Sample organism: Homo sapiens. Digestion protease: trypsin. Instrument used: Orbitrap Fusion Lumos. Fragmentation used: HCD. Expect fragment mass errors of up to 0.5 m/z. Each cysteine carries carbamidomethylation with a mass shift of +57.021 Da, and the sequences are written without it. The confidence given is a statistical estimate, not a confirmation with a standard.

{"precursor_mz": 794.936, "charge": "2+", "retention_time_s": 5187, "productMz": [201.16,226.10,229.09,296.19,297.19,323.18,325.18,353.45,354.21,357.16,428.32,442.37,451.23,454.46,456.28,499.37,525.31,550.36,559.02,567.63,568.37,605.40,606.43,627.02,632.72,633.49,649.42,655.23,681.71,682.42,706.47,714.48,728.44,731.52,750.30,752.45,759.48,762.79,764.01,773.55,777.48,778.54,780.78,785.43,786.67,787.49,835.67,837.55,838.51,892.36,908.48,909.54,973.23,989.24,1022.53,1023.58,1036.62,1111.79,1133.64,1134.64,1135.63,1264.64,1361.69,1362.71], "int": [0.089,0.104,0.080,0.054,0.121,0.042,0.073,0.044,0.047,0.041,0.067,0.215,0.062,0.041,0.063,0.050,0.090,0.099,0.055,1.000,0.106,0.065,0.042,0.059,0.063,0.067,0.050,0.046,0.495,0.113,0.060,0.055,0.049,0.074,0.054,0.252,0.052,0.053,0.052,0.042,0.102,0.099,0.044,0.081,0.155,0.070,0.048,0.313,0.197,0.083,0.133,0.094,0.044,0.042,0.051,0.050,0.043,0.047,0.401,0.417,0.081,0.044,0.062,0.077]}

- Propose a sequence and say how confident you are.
  AGVPMPQAPAGLAGPVR, 98%

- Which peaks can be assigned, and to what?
  a4 at 297.19 | b4 at 325.18 | y3-NH3 at 354.21 | b5 at 456.28 | y5 at 499.37 | a6 at 525.31 | y12++ at 567.63 | y14++ at 681.71 | b8 at 752.45 | y16++ at 759.48 | y9 at 837.55 | y9 isotope at 838.51 | y10 at 908.48 | y10 isotope at 909.54 | y11 at 1036.62 | y12 at 1133.64 | y13 at 1264.64 | y14 at 1361.69

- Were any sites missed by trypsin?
  There are none.

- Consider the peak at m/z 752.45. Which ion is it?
  m/z 752.45 is labelled b8, which refers to the first 8 residues (AGVPMPQA), charge 1+.

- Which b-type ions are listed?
  b4, b5 and b8.